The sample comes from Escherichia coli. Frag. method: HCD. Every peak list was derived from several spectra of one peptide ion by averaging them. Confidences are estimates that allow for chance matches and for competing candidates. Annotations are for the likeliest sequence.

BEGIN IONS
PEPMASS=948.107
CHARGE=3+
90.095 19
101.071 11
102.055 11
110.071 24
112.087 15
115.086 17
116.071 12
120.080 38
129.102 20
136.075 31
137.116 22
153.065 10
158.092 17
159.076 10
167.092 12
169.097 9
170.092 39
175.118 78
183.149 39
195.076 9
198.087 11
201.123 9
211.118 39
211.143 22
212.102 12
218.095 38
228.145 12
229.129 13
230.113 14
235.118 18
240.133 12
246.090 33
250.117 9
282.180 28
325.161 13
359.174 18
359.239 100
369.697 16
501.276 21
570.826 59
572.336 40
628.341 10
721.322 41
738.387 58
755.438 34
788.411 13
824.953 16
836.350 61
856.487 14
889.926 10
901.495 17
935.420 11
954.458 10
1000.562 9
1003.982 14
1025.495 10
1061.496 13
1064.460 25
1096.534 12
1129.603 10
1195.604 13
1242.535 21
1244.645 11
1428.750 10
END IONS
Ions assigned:
ion	m/z
y1 +R	175.12
y3 +LA	359.24
y7	755.44
y8 +T	856.49
y11^2 +AGR	570.83
y12^2 +D	628.34
y16^2	889.93
y18^2 +VE	1003.98
y19^2 +D	1061.50
b2 +AR	228.15
b6	721.32
b7 +D	836.35
b8 +V	935.42
b9 +E	1064.46
b22^2	1242.54
y1-17	158.09
y2-17	229.13
b2-17	211.12
b3-17	325.16
internal-PI-28	183.15
internal-PI	211.14
internal-PIA	282.18
E immonium	102.06
R-17 immonium	112.09
F immonium	120.08
Y immonium	136.08
First choice: ARNYTDDVEFSC(cam)EDAGRTPIADLAR
Chance of being right: 90%
PTMs: carbamidomethylation on C12 | Molecular formula: C118H184N36O44S | Theoretical neutral mass: 2841.2988 Da | Share of listed intensity explained: 54% | Backbone bonds with an ion: 11 of 24 | From protein: 2-isopropylmalate synthase (leuA, P09151) | Residues: 129-153 | Organism: Escherichia coli | Order not shown by the fragments: A1-R2, N3-D6, F10-E13, A15-R17, P19-D22, L23-A24